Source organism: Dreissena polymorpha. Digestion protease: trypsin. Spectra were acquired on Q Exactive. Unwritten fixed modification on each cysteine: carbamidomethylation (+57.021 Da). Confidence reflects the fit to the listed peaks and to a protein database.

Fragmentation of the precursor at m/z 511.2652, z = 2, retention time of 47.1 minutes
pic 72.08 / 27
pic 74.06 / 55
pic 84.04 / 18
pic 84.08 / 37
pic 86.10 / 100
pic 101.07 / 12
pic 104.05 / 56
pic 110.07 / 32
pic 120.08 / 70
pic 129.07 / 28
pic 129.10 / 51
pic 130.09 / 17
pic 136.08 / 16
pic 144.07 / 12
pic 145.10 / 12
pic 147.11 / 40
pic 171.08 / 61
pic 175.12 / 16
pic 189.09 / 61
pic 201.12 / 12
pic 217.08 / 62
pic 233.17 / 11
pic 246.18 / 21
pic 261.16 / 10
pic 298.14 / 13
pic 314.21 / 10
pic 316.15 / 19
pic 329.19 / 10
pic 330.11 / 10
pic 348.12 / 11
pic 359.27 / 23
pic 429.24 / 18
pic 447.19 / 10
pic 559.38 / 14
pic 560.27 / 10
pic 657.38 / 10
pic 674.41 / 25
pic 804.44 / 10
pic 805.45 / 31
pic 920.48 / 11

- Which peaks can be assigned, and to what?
  86.10 L/I immonium; 217.08 b_2; 189.09 a_2; 104.05 M immonium; 74.06 a_1; 129.10 y_1-H2O; 147.11 y_1; 84.08 K-NH3 immonium; 805.45 y_7; 72.08 V immonium; 674.41 y_6; 359.27 y_3; 246.18 y_2; 316.15 internal-DTV; 429.24 internal-DTVL; 130.09 y_1-NH3; 559.38 y_5; 298.14 internal-DTV-H2O; 201.12 internal-TV; 348.12 b_3; 920.48 y_8; 657.38 y_6-NH3; 329.19 y_6-NH3^2; 314.21 internal-TVL; 330.11 b_3-H2O; 447.19 internal-MDTV

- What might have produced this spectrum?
  1. TDMDTVLVK (secure, 99%)